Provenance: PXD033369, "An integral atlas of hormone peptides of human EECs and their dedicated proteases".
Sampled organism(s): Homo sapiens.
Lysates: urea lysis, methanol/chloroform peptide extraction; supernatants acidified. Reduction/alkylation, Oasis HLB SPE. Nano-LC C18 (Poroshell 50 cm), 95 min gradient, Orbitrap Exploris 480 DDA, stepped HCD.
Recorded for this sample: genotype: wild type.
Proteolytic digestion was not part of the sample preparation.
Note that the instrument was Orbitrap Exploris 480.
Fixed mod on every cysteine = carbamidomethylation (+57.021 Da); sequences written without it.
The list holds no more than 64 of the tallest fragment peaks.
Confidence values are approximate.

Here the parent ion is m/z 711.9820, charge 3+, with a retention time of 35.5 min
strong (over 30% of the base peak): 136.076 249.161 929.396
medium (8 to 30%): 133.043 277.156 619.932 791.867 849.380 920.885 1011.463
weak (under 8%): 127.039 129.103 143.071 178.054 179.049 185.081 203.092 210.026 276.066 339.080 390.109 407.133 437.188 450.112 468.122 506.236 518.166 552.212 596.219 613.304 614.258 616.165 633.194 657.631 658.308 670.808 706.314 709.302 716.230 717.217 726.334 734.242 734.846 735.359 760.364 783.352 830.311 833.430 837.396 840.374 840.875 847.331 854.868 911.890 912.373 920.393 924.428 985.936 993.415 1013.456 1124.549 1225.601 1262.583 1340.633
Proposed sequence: YICDNQDTISSKLKECC - firm, 99%
PTMs: only the fixed ones | Calculated monoisotopic mass: 2132.9177 Da | Mass error: +3.0 ppm | Share of listed intensity explained: 87% | Bonds covered: 16 of 16 | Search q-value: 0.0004 | Protein: Albumin (ALB, P02769) | Precursor neutral mass: 2132.924 Da | Stretches of unproven order: none
What each peak is:
133.043: Imm-C(cam)
136.076: Imm-Y
179.049: y1
249.161: a2
276.066: int CD
277.156: b2
339.080: y2
390.109: int CDN
437.188: b3
450.112: y3-H2O
468.122: y3
506.236: y8++
518.166: int CDNQ
552.212: b4
596.219: y4
613.304: y10++
619.932: y15+++
657.631: y16+++
670.808: y11++
706.314: precursor-NH3+++
709.302: y5
726.334: y12-NH3++
734.846: y12++
783.352: y13-NH3++
791.867: y13++
837.396: y6
840.374: y14-H2O++
840.875: y14-NH3++
849.380: y14++
920.393: y15-H2O++
920.885: y15-NH3++
924.428: y7
929.396: y15++
985.936: y16++
1011.463: y8
1124.549: y9
1225.601: y10
1340.633: y11